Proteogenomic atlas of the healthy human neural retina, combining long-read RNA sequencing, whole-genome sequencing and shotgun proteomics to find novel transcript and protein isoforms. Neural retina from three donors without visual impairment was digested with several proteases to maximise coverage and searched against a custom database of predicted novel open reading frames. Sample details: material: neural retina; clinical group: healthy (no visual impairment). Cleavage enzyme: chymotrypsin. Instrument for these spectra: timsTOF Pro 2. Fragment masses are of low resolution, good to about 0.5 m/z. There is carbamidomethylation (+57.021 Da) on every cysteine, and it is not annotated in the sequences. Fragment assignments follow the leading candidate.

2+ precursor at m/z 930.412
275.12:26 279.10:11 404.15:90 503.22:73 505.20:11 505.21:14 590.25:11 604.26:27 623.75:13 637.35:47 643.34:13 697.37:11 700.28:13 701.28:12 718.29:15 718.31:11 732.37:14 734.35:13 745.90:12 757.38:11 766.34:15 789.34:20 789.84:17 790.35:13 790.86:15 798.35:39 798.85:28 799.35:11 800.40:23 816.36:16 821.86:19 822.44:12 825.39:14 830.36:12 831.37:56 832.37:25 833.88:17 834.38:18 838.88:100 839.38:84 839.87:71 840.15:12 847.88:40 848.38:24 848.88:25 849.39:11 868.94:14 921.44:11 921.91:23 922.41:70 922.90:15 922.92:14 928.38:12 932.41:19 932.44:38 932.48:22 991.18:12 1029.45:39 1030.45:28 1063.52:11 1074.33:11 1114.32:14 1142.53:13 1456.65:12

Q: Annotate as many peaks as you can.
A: y(5) at 637.35, y(6) +Y at 800.40, y(8) +ND at 1029.45, y(9) +L at 1142.53, y(12) +VTN at 1456.65, b(2) +NC at 275.12, b(3) +E at 404.15, b(4) +V at 503.22, b(5) +T at 604.26, b(6) +N at 718.29, b(7) +L at 831.37, b(13)++ at 798.35, b(14)++ +V at 847.88, b(6)-H2O at 700.28, b(8)-NH3 at 928.38, parent-H2O++ at 921.44, b(7) M+1 at 832.37, y(8) M+1 at 1030.45

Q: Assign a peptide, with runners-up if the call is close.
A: NCEVTNLNDYRESVF - confident, 99%

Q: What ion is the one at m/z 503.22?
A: That peak, m/z 503.22, is b(4): the first 4 residues (NCEV), charge 1+.

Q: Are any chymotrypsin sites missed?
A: Count: 2. Location: after L7 and Y10.